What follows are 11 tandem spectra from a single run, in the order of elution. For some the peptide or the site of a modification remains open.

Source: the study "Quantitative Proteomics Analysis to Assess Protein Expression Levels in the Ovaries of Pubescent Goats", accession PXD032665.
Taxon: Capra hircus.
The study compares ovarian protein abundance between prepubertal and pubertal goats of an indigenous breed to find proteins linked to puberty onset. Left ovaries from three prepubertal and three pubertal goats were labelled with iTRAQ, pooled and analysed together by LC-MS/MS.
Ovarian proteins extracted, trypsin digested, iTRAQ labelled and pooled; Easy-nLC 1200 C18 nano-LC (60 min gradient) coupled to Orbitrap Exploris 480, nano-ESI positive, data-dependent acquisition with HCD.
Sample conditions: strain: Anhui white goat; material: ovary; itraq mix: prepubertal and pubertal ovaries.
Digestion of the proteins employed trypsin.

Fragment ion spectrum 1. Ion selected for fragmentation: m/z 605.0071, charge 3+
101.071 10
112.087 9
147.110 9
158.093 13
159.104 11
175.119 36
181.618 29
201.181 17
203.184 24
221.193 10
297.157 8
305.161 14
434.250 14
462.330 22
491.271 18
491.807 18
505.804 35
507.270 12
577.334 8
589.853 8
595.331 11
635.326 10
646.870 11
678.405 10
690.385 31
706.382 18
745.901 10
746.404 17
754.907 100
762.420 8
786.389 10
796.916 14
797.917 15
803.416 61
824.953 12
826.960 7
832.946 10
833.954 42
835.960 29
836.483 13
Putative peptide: (itraq8)-E(cam)SK(itraq8)PAQGQFR
Certainty: likely, 65%
Other candidates: other (unlikely, 35%)
Ions assigned:
101.071 10 Q immonium
112.087 9 R-NH3 immonium
147.110 9 n/a
158.093 13 y1-NH3
159.104 11 n/a
175.119 36 y1
181.618 29 n/a
201.181 17 n/a
203.184 24 n/a
221.193 10 n/a
297.157 8 int. PAQ
305.161 14 y2-NH3
434.250 14 n/a
462.330 22 n/a
491.271 18 b1
491.807 18 n/a
505.804 35 b3^2+
507.270 12 y4
577.334 8 n/a
589.853 8 b5^2+
595.331 11 n/a
635.326 10 y5
646.870 11 n/a
678.405 10 n/a
690.385 31 n/a
706.382 18 n/a
745.901 10 n/a
746.404 17 n/a
754.907 100 n/a
762.420 8 n/a
786.389 10 y7-NH3
796.916 14 n/a
797.917 15 n/a
803.416 61 y7
824.953 12 n/a
826.960 7 n/a
832.946 10 n/a
833.954 42 n/a
835.960 29 n/a
836.483 13 n/a

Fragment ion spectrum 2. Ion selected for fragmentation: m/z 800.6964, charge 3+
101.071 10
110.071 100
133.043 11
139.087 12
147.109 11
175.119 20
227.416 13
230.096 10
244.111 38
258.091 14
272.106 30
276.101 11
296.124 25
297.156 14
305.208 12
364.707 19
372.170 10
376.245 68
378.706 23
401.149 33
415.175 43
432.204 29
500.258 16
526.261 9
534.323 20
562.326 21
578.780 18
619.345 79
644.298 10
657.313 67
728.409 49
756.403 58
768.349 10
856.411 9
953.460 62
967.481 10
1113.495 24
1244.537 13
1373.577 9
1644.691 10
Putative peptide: (itraq8)-AWGHPC(pam)EMC(cam)PAQPQPC(cam)R
Certainty: likely, 75%
Other candidates: other (unlikely, 25%)
Ions assigned:
101.071 10 Q immonium
110.071 100 H immonium
133.043 11 C(cam) immonium
139.087 12 n/a
147.109 11 n/a
175.119 20 y1
227.416 13 n/a
230.096 10 int. C(cam)P-CO
244.111 38 int. PC(pam)-CO
258.091 14 int. C(cam)P
272.106 30 int. PC(pam)
276.101 11 n/a
296.124 25 n/a
297.156 14 int. PAQ
305.208 12 n/a
364.707 19 n/a
372.170 10 n/a
376.245 68 b1
378.706 23 b4^2+
401.149 33 int. PC(pam)E
415.175 43 y3-NH3
432.204 29 y3
500.258 16 n/a
526.261 9 n/a
534.323 20 n/a
562.326 21 b2
578.780 18 b7^2+
619.345 79 b3
644.298 10 b8^2+
657.313 67 y5
728.409 49 a4
756.403 58 b4
768.349 10 y6-NH3
856.411 9 y7
953.460 62 y8
967.481 10 n/a
1113.495 24 y9
1244.537 13 y10
1373.577 9 y11
1644.691 10 y13

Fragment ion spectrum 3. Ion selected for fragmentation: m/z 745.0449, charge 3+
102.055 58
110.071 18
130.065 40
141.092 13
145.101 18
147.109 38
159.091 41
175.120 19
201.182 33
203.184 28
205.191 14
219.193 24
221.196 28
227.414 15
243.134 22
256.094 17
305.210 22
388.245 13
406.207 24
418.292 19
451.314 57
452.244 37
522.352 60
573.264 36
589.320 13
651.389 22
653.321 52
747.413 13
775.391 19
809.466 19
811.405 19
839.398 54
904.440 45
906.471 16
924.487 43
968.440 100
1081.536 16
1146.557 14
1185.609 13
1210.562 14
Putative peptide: (itraq8)-M(ox)SGGWELEVN(deam)GTEAK(itraq8)
Certainty: probable, 90%
Backbone bonds with an ion: 11 of 14
Ions assigned:
102.055 58 E immonium
110.071 18 n/a
130.065 40 n/a
141.092 13 n/a
145.101 18 n/a
147.109 38 n/a
159.091 41 W immonium
175.120 19 n/a
201.182 33 n/a
203.184 28 n/a
205.191 14 n/a
219.193 24 n/a
221.196 28 n/a
227.414 15 n/a
243.134 22 int. EL
256.094 17 n/a
305.210 22 cleaved tag
388.245 13 n/a
406.207 24 n/a
418.292 19 n/a
451.314 57 y1
452.244 37 b1
522.352 60 y2
573.264 36 n/a
589.320 13 b4-CH4SO
651.389 22 y3
653.321 52 b4
747.413 13 n/a
775.391 19 n/a
809.466 19 y5
811.405 19 a5
839.398 54 b5
904.440 45 b6-CH4SO
906.471 16 y6-H2O
924.487 43 y6
968.440 100 b6
1081.536 16 b7
1146.557 14 n/a
1185.609 13 n/a
1210.562 14 b8

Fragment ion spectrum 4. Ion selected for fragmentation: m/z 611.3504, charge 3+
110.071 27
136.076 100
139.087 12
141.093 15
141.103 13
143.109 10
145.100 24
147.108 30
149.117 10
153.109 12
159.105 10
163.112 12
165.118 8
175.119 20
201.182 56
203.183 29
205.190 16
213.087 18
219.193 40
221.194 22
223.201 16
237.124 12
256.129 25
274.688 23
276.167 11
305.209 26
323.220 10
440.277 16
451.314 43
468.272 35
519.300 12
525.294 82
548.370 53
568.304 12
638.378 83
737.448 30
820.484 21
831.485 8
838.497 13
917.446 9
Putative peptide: (itraq8)-YGLVTYAT(-h2o)EPK(itraq8)
Certainty: likely, 65%
Other candidates: (itraq8)-YGLVTYATE(-h2o)PK(itraq8) (unlikely, 20%); other (unlikely, 15%)
Ions assigned (top candidate):
110.071 27 n/a
136.076 100 Y immonium
139.087 12 n/a
141.093 15 n/a
141.103 13 n/a
143.109 10 n/a
145.100 24 n/a
147.108 30 n/a
149.117 10 n/a
153.109 12 n/a
159.105 10 n/a
163.112 12 n/a
165.118 8 n/a
175.119 20 n/a
201.182 56 n/a
203.183 29 n/a
205.190 16 n/a
213.087 18 int. T(-h2o)E
219.193 40 n/a
221.194 22 n/a
223.201 16 n/a
237.124 12 n/a
256.129 25 n/a
274.688 23 y2^2+
276.167 11 n/a
305.209 26 cleaved tag
323.220 10 n/a
440.277 16 a1
451.314 43 y1
468.272 35 b1
519.300 12 n/a
525.294 82 b2
548.370 53 y2
568.304 12 n/a
638.378 83 b3
737.448 30 b4
820.484 21 b5-H2O
831.485 8 y5
838.497 13 b5
917.446 9 n/a

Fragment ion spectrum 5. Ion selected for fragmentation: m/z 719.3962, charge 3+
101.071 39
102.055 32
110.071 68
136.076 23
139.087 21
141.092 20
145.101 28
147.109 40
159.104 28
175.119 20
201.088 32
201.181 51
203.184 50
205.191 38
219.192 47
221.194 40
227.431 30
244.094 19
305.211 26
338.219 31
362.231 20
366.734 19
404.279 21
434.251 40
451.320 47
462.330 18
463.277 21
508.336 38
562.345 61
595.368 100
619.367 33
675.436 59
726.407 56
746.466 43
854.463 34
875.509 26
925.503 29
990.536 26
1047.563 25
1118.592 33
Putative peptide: unknown

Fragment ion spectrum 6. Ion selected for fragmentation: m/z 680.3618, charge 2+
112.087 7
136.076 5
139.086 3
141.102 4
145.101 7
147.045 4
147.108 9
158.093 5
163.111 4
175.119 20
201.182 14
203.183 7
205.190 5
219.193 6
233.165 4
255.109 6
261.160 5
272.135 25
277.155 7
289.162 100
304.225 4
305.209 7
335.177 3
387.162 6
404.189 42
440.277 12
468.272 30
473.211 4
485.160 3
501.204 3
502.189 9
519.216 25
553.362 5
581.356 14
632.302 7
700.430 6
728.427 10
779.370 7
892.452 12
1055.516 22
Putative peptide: (itraq8)-YLFLN(deam)DNR
Certainty: confident, 99%
Backbone bonds with an ion: 7 of 7
Ions assigned:
112.087 7 R-NH3 immonium
136.076 5 Y immonium
139.086 3 n/a
141.102 4 n/a
145.101 7 n/a
147.045 4 n/a
147.108 9 n/a
158.093 5 y1-NH3
163.111 4 n/a
175.119 20 y1
201.182 14 n/a
203.183 7 n/a
205.190 5 n/a
219.193 6 n/a
233.165 4 int. LF-CO
255.109 6 n/a
261.160 5 int. LF
272.135 25 y2-NH3
277.155 7 n/a
289.162 100 y2
304.225 4 n/a
305.209 7 n/a
335.177 3 n/a
387.162 6 y3-NH3
404.189 42 y3
440.277 12 a1
468.272 30 b1
473.211 4 n/a
485.160 3 n/a
501.204 3 y4-H2O
502.189 9 y4-NH3
519.216 25 y4
553.362 5 a2
581.356 14 b2
632.302 7 y5
700.430 6 a3
728.427 10 b3
779.370 7 y6
892.452 12 y7
1055.516 22 n/a

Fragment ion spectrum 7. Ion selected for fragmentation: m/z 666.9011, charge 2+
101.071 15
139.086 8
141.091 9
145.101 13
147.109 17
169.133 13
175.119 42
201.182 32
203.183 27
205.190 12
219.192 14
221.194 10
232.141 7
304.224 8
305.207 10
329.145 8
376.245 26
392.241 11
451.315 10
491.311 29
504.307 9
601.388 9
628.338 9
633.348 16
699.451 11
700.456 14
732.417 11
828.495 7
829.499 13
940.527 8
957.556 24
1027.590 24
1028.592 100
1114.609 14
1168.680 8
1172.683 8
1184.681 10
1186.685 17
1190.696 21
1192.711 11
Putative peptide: (itraq8)-AQEVLQAIR isolated at M+1
Certainty: confident, 99%
Backbone bonds with an ion: 5 of 8
Ions assigned:
101.071 15 Q immonium
139.086 8 n/a
141.091 9 n/a
145.101 13 n/a
147.109 17 n/a
169.133 13 n/a
175.119 42 y1
201.182 32 n/a
203.183 27 n/a
205.190 12 n/a
219.192 14 n/a
221.194 10 n/a
232.141 7 n/a
304.224 8 n/a
305.207 10 n/a
329.145 8 n/a
376.245 26 b1
392.241 11 n/a
451.315 10 n/a
491.311 29 n/a
504.307 9 b2
601.388 9 n/a
628.338 9 n/a
633.348 16 b3
699.451 11 y6
700.456 14 y6 isotope
732.417 11 b4
828.495 7 y7
829.499 13 y7 isotope
940.527 8 n/a
957.556 24 n/a
1027.590 24 n/a
1028.592 100 n/a
1114.609 14 n/a
1168.680 8 n/a
1172.683 8 n/a
1184.681 10 n/a
1186.685 17 n/a
1190.696 21 n/a
1192.711 11 n/a

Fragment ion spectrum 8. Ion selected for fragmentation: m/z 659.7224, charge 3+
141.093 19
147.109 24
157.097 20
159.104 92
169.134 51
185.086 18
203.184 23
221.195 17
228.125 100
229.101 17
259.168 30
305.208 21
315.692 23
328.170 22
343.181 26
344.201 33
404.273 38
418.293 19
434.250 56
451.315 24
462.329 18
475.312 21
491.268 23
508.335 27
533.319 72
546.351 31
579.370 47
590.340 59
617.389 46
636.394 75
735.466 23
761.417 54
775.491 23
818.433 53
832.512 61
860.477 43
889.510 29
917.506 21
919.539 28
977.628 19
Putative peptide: unknown

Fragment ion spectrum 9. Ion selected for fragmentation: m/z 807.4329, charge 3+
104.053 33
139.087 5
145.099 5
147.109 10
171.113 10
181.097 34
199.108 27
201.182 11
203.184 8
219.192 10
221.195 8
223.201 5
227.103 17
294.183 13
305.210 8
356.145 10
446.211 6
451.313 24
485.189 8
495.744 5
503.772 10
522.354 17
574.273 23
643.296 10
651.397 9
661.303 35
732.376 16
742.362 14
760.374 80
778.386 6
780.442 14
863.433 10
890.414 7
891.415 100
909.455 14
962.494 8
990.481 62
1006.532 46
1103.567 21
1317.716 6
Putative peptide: (itraq8)-N(-nh3)GDSVMVLPTIPEEEAK(itraq8)
Certainty: likely, 70%
Other candidates: other (unlikely, 30%)
Ions assigned:
104.053 33 M immonium
139.087 5 n/a
145.099 5 n/a
147.109 10 n/a
171.113 10 int. PT-CO
181.097 34 int. PT-H2O
199.108 27 int. PT
201.182 11 n/a
203.184 8 n/a
219.192 10 n/a
221.195 8 n/a
223.201 5 n/a
227.103 17 int. PE
294.183 13 n/a
305.210 8 cleaved tag
356.145 10 int. PEE
446.211 6 n/a
451.313 24 y1
485.189 8 int. PEEE
495.744 5 n/a
503.772 10 y6^2+
522.354 17 y2
574.273 23 b3
643.296 10 b4-H2O
651.397 9 y3
661.303 35 b4
732.376 16 a5
742.362 14 b5-H2O
760.374 80 b5
778.386 6 n/a
780.442 14 y4
863.433 10 n/a
890.414 7 n/a
891.415 100 b6
909.455 14 n/a
962.494 8 a7
990.481 62 b7
1006.532 46 y6
1103.567 21 b8
1317.716 6 y9

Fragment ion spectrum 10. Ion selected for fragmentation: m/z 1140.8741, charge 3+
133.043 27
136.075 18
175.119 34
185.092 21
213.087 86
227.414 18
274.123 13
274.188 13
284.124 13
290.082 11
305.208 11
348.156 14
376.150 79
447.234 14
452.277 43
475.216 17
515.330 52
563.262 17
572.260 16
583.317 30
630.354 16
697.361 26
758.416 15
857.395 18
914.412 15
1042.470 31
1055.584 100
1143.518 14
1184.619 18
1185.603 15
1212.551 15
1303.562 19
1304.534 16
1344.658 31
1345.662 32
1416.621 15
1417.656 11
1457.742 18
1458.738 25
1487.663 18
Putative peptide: (itraq8)-FMNC(cam)GQTC(cam)IAPDYVLC(cam)EPSLQDQIVR isolated at M+2
Certainty: confident, 99%
Backbone bonds with an ion: 19 of 25
Ions assigned:
133.043 27 C(cam) immonium
136.075 18 Y immonium
175.119 34 y1
185.092 21 int. PS
213.087 86 int. PD
227.414 18 n/a
274.123 13 int. C(cam)I
274.188 13 y2
284.124 13 int. APD
290.082 11 int. C(cam)E
305.208 11 n/a
348.156 14 n/a
376.150 79 int. PDY
447.234 14 n/a
452.277 43 b1
475.216 17 int. PDYV
515.330 52 y4
563.262 17 n/a
572.260 16 n/a
583.317 30 b2
630.354 16 y5
697.361 26 b3
758.416 15 y6
857.395 18 b4
914.412 15 b5
1042.470 31 b6
1055.584 100 y9
1143.518 14 b7
1184.619 18 y10
1185.603 15 n/a
1212.551 15 n/a
1303.562 19 b8
1304.534 16 n/a
1344.658 31 y11
1345.662 32 y11 isotope
1416.621 15 b9
1417.656 11 n/a
1457.742 18 y12
1458.738 25 y12 isotope
1487.663 18 b10

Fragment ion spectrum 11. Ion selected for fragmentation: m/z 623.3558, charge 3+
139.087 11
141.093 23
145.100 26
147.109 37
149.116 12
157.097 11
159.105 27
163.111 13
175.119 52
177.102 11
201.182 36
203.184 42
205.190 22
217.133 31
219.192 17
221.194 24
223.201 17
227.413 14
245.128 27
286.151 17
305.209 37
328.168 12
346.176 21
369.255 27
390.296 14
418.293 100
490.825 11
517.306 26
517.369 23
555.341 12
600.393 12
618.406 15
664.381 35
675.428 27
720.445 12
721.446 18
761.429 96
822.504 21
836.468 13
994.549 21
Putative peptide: (itraq8)-IVTGFN(deam)GIPFTIQR
Certainty: probable, 90%
Backbone bonds with an ion: 10 of 13
Ions assigned:
139.087 11 n/a
141.093 23 n/a
145.100 26 n/a
147.109 37 n/a
149.116 12 n/a
157.097 11 n/a
159.105 27 n/a
163.111 13 n/a
175.119 52 y1
177.102 11 n/a
201.182 36 n/a
203.184 42 n/a
205.190 22 n/a
217.133 31 int. PF-CO
219.192 17 n/a
221.194 24 n/a
223.201 17 n/a
227.413 14 n/a
245.128 27 int. PF
286.151 17 y2-NH3
305.209 37 cleaved tag
328.168 12 int. PFT-H2O
346.176 21 int. PFT
369.255 27 n/a
390.296 14 a1
418.293 100 b1
490.825 11 n/a
517.306 26 y4
517.369 23 b2
555.341 12 n/a
600.393 12 b3-H2O
618.406 15 b3
664.381 35 y5
675.428 27 b4
720.445 12 n/a
721.446 18 n/a
761.429 96 y6
822.504 21 b5
836.468 13 n/a
994.549 21 b7